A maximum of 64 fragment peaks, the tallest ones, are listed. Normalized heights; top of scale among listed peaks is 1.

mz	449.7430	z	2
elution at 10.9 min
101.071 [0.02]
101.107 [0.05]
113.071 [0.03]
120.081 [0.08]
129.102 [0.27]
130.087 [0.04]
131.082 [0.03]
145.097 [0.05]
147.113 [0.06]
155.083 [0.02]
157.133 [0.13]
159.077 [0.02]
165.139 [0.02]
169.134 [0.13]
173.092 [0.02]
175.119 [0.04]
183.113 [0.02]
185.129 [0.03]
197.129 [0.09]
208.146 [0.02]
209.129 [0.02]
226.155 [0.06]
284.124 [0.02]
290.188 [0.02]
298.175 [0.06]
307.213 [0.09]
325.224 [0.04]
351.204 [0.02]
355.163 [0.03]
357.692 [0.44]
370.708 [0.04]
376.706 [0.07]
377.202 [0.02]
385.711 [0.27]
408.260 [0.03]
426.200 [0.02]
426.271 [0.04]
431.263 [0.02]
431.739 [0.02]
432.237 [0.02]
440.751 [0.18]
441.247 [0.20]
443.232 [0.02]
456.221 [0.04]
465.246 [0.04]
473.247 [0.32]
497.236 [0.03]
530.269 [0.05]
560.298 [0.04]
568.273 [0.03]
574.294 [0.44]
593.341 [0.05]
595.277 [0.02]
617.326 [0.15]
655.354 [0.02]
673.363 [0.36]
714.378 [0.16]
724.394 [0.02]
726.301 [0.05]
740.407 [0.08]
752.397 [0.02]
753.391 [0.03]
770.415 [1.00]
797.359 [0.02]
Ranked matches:
* GTFKNGFK - 90%
Modified residues: none
Theoretical neutral mass: 897.4709 Da
Share of listed intensity explained: 14%
Cleavages seen: 5 of 7
Protein match: Succinate--CoA ligase [ADP-forming] subunit beta (sucC, B2UMH5)
Position in protein: 57-64
Organism: Akkermansia muciniphila
Measured neutral mass: 897.471 Da
Order not shown by the fragments: G1-T2, G6-F7
Labelled peaks:
129.10,y1-H2O+
120.08,Imm-F
740.41,y6+
147.11,y1+
593.34,y5+
101.11,Imm-K
530.27,b5-H2O+
465.25,y4+
370.71,y6++
130.09,y1-NH3+
131.08,a2+
159.08,b2+
351.20,y3+

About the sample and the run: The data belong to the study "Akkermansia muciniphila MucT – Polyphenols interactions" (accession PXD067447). The specimen is from Akkermansia muciniphila ATCC BAA-835. Protease for the digest: trypsin. MS/MS on Orbitrap Exploris 480, fragmentation by HCD.